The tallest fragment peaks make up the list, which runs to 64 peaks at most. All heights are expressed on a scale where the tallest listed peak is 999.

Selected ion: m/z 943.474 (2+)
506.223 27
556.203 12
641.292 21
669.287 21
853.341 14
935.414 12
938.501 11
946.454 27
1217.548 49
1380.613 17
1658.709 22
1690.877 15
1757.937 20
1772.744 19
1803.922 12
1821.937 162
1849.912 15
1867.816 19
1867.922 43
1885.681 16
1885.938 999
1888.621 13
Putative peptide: GM(+15.99)LHQDHITFAM(+15.99)LLAR (prob. 0.60); alternatively something else (prob. 0.40)
Matched peaks:
938.501: y8
1885.938: p

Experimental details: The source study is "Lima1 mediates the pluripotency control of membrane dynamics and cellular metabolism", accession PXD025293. This one is from Mus musculus. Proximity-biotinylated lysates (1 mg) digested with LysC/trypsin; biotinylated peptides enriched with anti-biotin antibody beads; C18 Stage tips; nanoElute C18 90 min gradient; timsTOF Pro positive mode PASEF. Conditions of this sample: treatment: proximity-dependent biotinylation of Lima1 interactors; extract: anti-biotin antibody enrichment of biotinylated peptides. Cleavage enzyme: trypsin. The mass spectrometer used for acquisition was timsTOF Pro. Fragment m/z values are singly charged equivalents where a charge could be assigned, and as recorded otherwise.